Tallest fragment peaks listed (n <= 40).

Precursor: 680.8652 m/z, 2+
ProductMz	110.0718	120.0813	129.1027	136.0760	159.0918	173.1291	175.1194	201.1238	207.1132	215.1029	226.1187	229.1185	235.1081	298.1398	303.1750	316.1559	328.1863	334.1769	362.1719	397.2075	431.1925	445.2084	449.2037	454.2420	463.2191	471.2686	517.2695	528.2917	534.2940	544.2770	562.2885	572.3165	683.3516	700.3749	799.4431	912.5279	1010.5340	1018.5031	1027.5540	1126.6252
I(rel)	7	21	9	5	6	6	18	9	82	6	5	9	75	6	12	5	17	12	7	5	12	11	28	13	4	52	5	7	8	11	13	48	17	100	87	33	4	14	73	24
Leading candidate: SFVDLVQTPAQR
Confidence in the match: 0.99
Mods: none; Molecular formula: C60H97N17O19; Theoretical neutral mass: 1359.7147 Da; Intensity explained: 89%; Source protein: Coenzyme F420 biosynthesis-associated protein (SRIMR7_17320, A0ABY3Z0T5); Organism: Streptomyces rimosus; Observed mass: 1359.716 Da; Stretches of unproven order: S1-F2, P9-A10
Fragment ions:
175.12 y1
303.18 y2
471.27 y4
572.32 y5
700.37 y6
799.44 y7
912.53 y8
1027.55 y9
1126.63 y10
235.11 b2
334.18 b3
449.20 b4
562.29 b5
454.24 y4-NH3
683.35 y6-NH3
1010.53 y9-NH3
431.19 b4-H2O
544.28 b5-H2O
207.11 a2
534.29 a5
201.12 int. DL-CO
215.10 int. VD
229.12 int. DL
328.19 int. VDL
362.17 int. FVD
120.08 F immonium

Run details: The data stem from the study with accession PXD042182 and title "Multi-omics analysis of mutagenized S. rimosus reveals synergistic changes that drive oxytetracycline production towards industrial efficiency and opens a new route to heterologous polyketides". Sample organism: Streptomyces rimosus subsp. rimosus. The protease here was trypsin. Run on Q Exactive HF. Processing: isotope clusters collapsed and converted to charge 1; other peaks left as measured.